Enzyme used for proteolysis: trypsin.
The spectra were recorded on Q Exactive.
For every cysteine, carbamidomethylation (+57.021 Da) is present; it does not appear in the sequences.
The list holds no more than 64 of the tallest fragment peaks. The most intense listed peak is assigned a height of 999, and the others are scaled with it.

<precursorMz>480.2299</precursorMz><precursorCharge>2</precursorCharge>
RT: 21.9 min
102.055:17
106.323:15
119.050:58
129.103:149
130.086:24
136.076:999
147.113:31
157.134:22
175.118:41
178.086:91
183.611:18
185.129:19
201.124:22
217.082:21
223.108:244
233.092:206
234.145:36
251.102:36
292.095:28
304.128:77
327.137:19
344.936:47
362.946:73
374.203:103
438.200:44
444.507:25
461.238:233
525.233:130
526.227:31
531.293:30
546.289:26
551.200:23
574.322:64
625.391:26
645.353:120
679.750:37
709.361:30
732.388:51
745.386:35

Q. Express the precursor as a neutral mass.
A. Neutral mass = 2 × (m/z − 1.00728) = 958.445 Da.

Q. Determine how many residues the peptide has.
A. It has 9 residues.

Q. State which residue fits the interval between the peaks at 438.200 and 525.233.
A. The distance between the peaks is 87.033, which fits the residue mass of serine (S), 87.032.

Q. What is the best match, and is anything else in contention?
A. YSALSGM(ox)SK
Conf.: very high
Competing matches: -

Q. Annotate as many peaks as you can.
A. 129.103 is y1-H2O; 130.086 is y1-NH3; 136.076 is immonium Y; 147.113 is y1; 157.134 is int(AL-CO); 185.129 is int(AL); 201.124 is int(LS); 223.108 is a2; 233.092 is b2-H2O; 234.145 is y2; 251.102 is b2; 292.095 is int(SGM(ox)); 304.128 is b3-H2O; 374.203 is y4-CH4SO; 438.200 is y4; 461.238 is y5-CH4SO; 525.233 is y5; 574.322 is y6-CH4SO; 645.353 is y7-CH4SO; 709.361 is y7; 732.388 is y8-CH4SO

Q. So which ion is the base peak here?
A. The annotation at m/z 136.076 is immonium Y, which stands for the immonium ion of tyrosine.

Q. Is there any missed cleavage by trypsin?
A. There are none.

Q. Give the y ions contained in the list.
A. y1, y2, y4, y5 and y7.

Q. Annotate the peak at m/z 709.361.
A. What appears at m/z 709.361 is y7, namely the last 7 residues (ALSGMSK), charge 1+.